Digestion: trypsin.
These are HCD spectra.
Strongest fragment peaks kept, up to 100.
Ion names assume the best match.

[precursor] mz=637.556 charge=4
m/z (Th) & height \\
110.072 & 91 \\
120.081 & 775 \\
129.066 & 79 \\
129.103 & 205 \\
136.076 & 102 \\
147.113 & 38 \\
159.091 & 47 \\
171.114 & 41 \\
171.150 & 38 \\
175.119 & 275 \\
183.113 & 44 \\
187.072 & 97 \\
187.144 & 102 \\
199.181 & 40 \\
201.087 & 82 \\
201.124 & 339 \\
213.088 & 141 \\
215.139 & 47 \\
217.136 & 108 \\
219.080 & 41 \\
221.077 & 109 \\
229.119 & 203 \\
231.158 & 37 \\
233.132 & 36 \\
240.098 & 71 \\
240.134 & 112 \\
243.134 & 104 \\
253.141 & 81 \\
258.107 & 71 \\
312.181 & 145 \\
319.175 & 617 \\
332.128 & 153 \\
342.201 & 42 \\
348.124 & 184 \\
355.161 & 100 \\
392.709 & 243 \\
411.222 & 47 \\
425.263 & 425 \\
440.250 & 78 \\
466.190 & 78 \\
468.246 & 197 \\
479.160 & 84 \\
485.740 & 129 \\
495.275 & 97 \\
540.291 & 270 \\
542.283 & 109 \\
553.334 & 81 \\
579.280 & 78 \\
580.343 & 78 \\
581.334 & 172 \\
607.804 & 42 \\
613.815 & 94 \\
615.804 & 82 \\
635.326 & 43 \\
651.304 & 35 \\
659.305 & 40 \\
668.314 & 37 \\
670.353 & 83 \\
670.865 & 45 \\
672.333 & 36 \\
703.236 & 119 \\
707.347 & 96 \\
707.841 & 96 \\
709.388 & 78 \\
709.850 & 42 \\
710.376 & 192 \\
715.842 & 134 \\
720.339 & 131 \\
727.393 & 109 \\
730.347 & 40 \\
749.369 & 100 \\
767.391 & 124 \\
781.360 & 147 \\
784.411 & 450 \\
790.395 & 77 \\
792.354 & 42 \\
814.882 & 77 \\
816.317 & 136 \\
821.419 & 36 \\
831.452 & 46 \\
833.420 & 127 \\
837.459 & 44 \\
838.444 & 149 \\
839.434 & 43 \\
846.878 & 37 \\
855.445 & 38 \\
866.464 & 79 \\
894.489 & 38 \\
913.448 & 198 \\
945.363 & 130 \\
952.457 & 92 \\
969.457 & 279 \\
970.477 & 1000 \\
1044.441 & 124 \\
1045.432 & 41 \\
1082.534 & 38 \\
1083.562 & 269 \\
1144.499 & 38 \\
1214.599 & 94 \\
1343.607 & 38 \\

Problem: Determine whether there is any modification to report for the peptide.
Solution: Yep: oxidation on M9.

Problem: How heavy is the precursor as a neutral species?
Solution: The calculation (m/z − 1.00728) × 4 returns 2546.195 Da.

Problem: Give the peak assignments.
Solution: 110.072 is Imm-H; 120.081 is Imm-F; 171.114 is int(IG); 175.119 is y1; 187.072 is int(GE); 201.087 is int(AE); 201.124 is int(DL-CO); 213.088 is int(PD); 215.139 is int(LE-CO); 219.080 is int(M[+15.9949]A); 229.119 is int(DL); 240.098 is int(EQ-H2O); 240.134 is b2-NH3; 243.134 is int(LE); 258.107 is int(EQ); 312.181 is y2; 319.175 is y5²⁺; 332.128 is int(AEM); 342.201 is int(DLL); 348.124 is int(M[+15.9949]AE); 355.161 is b3-NH3; 392.709 is y6²⁺; 425.263 is y3; 468.246 is b4-NH3; 485.740 is y8²⁺; 540.291 is y4; 542.283 is y9²⁺; 580.343 is b5-H2O; 581.334 is b5-NH3; 607.804 is y10²⁺; 672.333 is y11²⁺; 707.841 is y12²⁺; 709.388 is b6-H2O; 710.376 is b6-NH3; 727.393 is b6; 767.391 is y6-NH3; 781.360 is y13²⁺; 784.411 is y6; 814.882 is y14-CH4SO²⁺; 846.878 is y14²⁺; 913.448 is y7; 952.457 is y8-H2O; 970.477 is y8; 1083.562 is y9; 1214.599 is y10

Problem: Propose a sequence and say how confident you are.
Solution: QKDLLEQMM[+15.9949]AEMIGEFPDLHR - 0.90; QKDLLEQMMAEM[+15.9949]IGEFPDLHR - 0.05
Same sequence; the site is what is uncertain.

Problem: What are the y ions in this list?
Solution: y1, y2, y3, y4, y5, y6, y7, y8, y9, y10, y11, y12, y13 and y14.

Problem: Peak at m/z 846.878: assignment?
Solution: m/z 846.878 is due to y14²⁺, that is, the last 14 residues (MMAEMIGEFPDLHR), charge 2+.

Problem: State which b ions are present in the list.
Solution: b6.